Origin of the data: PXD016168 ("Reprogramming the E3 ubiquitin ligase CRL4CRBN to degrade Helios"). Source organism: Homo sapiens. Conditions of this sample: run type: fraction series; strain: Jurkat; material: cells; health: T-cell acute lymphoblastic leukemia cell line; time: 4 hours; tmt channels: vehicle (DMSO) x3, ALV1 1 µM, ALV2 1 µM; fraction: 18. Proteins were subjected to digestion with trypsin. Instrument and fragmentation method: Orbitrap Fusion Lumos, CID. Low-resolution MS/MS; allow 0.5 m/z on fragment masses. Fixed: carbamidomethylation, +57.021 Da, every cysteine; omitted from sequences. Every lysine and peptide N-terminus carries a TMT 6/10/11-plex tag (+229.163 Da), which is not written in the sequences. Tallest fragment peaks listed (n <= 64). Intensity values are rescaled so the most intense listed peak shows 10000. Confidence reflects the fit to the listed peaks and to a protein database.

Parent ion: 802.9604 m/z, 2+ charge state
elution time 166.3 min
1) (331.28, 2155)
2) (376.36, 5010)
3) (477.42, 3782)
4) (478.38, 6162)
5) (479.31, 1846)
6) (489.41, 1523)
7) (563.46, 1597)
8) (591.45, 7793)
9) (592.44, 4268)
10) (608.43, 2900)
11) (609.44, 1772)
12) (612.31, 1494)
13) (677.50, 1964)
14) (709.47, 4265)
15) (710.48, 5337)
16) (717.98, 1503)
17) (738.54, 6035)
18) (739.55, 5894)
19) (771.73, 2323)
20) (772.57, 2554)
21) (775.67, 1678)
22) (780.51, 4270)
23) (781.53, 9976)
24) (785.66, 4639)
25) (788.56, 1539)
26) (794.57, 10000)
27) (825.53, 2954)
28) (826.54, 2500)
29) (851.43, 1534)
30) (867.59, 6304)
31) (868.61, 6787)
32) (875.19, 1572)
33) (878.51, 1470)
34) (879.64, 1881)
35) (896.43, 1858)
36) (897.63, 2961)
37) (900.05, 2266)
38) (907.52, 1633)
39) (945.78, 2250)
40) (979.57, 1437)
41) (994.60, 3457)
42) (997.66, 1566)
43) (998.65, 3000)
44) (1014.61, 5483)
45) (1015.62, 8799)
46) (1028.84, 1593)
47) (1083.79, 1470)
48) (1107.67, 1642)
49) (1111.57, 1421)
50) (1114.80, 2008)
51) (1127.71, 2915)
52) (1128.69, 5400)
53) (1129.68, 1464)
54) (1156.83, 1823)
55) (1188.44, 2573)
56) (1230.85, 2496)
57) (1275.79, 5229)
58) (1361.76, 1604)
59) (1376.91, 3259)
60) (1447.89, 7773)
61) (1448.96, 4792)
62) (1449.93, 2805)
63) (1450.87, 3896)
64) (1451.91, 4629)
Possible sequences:
  TFLFSATMTK (prob. 99%)
Calculated monoisotopic mass: 1603.9049 Da; Precursor error: +0.8 ppm; Backbone bonds with an ion: 9 of 9; Organism: Homo sapiens; Precursor neutral mass: 1603.906 Da; Residues whose order the peaks leave open: none
Marked peaks:
1) (331.28, 2155) b1
2) (376.36, 5010) y1
3) (477.42, 3782) y2
4) (478.38, 6162) b2
5) (479.31, 1846) b2 M+1
6) (489.41, 1523) ?
7) (563.46, 1597) a3
8) (591.45, 7793) b3
9) (592.44, 4268) ?
10) (608.43, 2900) y3
11) (609.44, 1772) ?
12) (612.31, 1494) ?
13) (677.50, 1964) ?
14) (709.47, 4265) y4
15) (710.48, 5337) a4
16) (717.98, 1503) ?
17) (738.54, 6035) b4
18) (739.55, 5894) ?
19) (771.73, 2323) ?
20) (772.57, 2554) ?
21) (775.67, 1678) ?
22) (780.51, 4270) y5
23) (781.53, 9976) ?
24) (785.66, 4639) ?
25) (788.56, 1539) ?
26) (794.57, 10000) ?
27) (825.53, 2954) b5
28) (826.54, 2500) ?
29) (851.43, 1534) ?
30) (867.59, 6304) y6
31) (868.61, 6787) ?
32) (875.19, 1572) ?
33) (878.51, 1470) b6-18
34) (879.64, 1881) ?
35) (896.43, 1858) ?
36) (897.63, 2961) ?
37) (900.05, 2266) ?
38) (907.52, 1633) ?
39) (945.78, 2250) ?
40) (979.57, 1437) b7-18
41) (994.60, 3457) ?
42) (997.66, 1566) b7
43) (998.65, 3000) ?
44) (1014.61, 5483) y7
45) (1015.62, 8799) ?
46) (1028.84, 1593) ?
47) (1083.79, 1470) ?
48) (1107.67, 1642) ?
49) (1111.57, 1421) ?
50) (1114.80, 2008) ?
51) (1127.71, 2915) y8
52) (1128.69, 5400) b8
53) (1129.68, 1464) b8 M+1
54) (1156.83, 1823) ?
55) (1188.44, 2573) ?
56) (1230.85, 2496) ?
57) (1275.79, 5229) ?
58) (1361.76, 1604) ?
59) (1376.91, 3259) ?
60) (1447.89, 7773) ?
61) (1448.96, 4792) ?
62) (1449.93, 2805) ?
63) (1450.87, 3896) ?
64) (1451.91, 4629) ?